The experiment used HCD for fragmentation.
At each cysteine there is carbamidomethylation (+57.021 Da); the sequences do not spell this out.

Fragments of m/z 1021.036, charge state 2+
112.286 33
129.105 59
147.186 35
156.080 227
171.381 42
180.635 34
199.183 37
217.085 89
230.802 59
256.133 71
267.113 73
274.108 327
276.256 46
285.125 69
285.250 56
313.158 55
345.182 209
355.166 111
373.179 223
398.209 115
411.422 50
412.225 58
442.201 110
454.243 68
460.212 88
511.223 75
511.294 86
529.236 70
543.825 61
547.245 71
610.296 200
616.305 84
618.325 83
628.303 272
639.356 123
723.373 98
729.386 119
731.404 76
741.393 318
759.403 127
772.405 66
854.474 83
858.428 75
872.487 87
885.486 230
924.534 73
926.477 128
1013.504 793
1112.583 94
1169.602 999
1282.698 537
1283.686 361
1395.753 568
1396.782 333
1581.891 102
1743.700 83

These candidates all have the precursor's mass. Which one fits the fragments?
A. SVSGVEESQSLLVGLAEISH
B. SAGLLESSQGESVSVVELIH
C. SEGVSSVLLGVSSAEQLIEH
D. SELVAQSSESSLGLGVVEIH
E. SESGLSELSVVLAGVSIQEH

C.

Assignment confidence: almost certain
Fragment assignments: y1 (156.080) | b2 (217.085) | y2-H2O (267.113) | b3 (274.108) | y2 (285.125) | a4 (345.182) | b4-H2O (355.166) | b4 (373.179) | y3 (398.209) | b5-H2O (442.201) | b5 (460.212) | y4 (511.294) | b6-H2O (529.236) | b6 (547.245) | b7-H2O (628.303) | y5 (639.356) | a8 (731.404) | b8-H2O (741.393) | b8 (759.403) | b9-H2O (854.474) | b9 (872.487) | y8 (926.477) | y9 (1013.504) | y10 (1112.583) | y11 (1169.602) | y12 (1282.698) | y13 (1395.753) | y15 (1581.891)